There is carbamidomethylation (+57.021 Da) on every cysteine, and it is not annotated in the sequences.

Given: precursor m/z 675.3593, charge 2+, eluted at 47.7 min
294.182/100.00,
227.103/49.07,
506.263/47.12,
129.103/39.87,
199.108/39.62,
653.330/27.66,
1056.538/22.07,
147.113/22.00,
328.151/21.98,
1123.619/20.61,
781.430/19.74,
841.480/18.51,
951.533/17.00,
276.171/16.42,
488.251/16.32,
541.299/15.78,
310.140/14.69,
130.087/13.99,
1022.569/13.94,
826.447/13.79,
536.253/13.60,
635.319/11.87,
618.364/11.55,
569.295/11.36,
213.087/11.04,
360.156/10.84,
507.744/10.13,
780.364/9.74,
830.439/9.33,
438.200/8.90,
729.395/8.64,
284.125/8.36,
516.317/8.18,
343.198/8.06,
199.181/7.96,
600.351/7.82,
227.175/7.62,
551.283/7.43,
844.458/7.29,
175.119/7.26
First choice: PETAGIKFPDFK
Estimated probability: 0.99
Other candidates: none
Modified residues: none
Monoisotopic mass: 1348.7027 Da
Mass error: +1.0 ppm
Protein match: DNA methyltransferase 1-associated protein 1 (DMAP1, Q9NPF5)
Position in protein: 305-316
Organism: Homo sapiens
Measured neutral mass: 1348.704 Da
Order taken from the database: P1-E2, G5-I6, P9-D10
Identified fragments:
y1-H2O	129.103
y1-NH3	130.087
y1	147.113
a2	199.108
internal-PD	213.087
b2	227.103
y2-H2O	276.171
y2	294.182
b3-H2O	310.140
b3	328.151
internal-TAGI	343.198
internal-FPD	360.156
b5-H2O	438.200
y4-H2O	488.251
y4	506.263
a6	541.299
b6-H2O	551.283
b6	569.295
y5-H2O	635.319
y5	653.330
y6	781.430
b8-H2O	826.447
b8	844.458
y8	951.533
y9	1022.569
b10	1056.538
y10	1123.619

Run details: This one is from Homo sapiens. Fragmentation was done with HCD.